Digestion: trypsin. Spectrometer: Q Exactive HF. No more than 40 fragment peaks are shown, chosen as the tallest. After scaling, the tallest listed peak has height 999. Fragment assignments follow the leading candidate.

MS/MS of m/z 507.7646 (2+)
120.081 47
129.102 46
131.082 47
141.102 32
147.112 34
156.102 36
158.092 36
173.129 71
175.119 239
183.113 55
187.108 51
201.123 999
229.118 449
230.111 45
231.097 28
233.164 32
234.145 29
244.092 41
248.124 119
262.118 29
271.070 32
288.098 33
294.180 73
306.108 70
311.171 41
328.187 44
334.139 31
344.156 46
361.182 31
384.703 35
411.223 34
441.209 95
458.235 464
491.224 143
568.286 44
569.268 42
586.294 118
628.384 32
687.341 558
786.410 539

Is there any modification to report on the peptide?
No, nothing to report.

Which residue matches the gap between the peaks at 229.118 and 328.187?
Difference 99.069, in line with valine (V) (residue mass 99.068).

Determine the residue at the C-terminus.
R (arginine).

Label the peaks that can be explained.
158.092: y1-17, 175.119: y1, 201.123: a2, 229.118: b2, 230.111: internal TQ, 328.187: b3, 344.156: y3-17, 361.182: y3, 384.703: y7-18(2+), 411.223: b4-18, 441.209: y4-17, 458.235: y4, 568.286: y5-18, 569.268: y5-17, 586.294: y5, 687.341: y6, 786.410: y7

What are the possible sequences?
1) DIVTQPGER (0.99)

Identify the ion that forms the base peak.
mz=201.123; ion=a2; description=the first 2 residues (DI), charge 1+, minus CO

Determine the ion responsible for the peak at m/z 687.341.
The ion y6 accounts for m/z 687.341: the last 6 residues (TQPGER), charge 1+.

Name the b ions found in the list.
b2 and b3.

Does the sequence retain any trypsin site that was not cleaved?
No missed sites.